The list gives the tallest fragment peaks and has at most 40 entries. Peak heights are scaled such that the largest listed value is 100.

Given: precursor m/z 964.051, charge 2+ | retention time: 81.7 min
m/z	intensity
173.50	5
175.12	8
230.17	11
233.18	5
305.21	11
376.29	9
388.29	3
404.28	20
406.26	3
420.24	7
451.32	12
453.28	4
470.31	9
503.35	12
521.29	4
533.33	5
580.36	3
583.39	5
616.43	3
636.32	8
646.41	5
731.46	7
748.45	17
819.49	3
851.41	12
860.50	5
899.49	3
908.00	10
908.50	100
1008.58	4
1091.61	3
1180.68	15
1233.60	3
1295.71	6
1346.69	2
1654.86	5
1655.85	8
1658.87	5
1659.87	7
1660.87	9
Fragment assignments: 305.21: intact tag, 376.29: a1, 404.28: b1, 451.32: y1, 503.35: b2, 580.36: y2, 616.43: b3, 731.46: b4, 748.45: y4, 819.49: y5, 860.50: b5
Possible sequences:
* [TMTpro]-VVLDEFTAPAEK[TMTpro], 0.99
Modified residues: a TMTpro tag on the N-terminus and a TMTpro tag on K12 | Chemical formula: C76[13C]14H145N15[15N]4O26 | Explained intensity: 28% | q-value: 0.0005 | Organism: Rattus norvegicus | Precursor neutral mass: 1926.087 Da | Order not fixed by the main ion series: F6-T7, P9-A10

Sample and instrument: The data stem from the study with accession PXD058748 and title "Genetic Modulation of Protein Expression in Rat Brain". Source species: Rattus norvegicus. Sample details: material: whole brain. Proteins were proteolysed with trypsin. Spectra from Orbitrap Fusion, fragmentation method HCD.